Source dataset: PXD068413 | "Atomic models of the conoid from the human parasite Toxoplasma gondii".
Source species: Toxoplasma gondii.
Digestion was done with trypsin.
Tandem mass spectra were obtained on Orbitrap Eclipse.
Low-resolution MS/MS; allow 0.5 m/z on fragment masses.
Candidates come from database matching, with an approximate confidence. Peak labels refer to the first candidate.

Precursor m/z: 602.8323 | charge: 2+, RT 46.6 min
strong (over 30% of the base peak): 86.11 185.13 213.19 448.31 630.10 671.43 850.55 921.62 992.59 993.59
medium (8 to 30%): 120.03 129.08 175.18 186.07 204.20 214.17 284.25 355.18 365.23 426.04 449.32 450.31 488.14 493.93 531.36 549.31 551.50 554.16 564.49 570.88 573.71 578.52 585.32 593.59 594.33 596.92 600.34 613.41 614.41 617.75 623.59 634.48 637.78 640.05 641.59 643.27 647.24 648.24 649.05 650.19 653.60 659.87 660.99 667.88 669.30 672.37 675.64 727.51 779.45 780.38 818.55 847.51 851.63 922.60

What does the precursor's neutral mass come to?
The neutral mass is 1203.650 Da, from (m/z − 1.00728) × 2.

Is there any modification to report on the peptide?
No, there is none to report.

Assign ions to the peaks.
204.20 (y2); 448.31 (y4); 549.31 (y5); 779.45 (y7); 850.55 (y8); 921.62 (y9); 992.59 (y10); 213.19 (b2); 284.25 (b3); 355.18 (b4); 531.36 (y5-H2O); 185.13 (a2); 86.11 (imm. L/I); 120.03 (imm. F); 780.38 (y7 iso1); 851.63 (y8 iso1); 922.60 (y9 iso1); 993.59 (y10 iso1)

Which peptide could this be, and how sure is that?
VLAAATETPFGK (confidence 99%)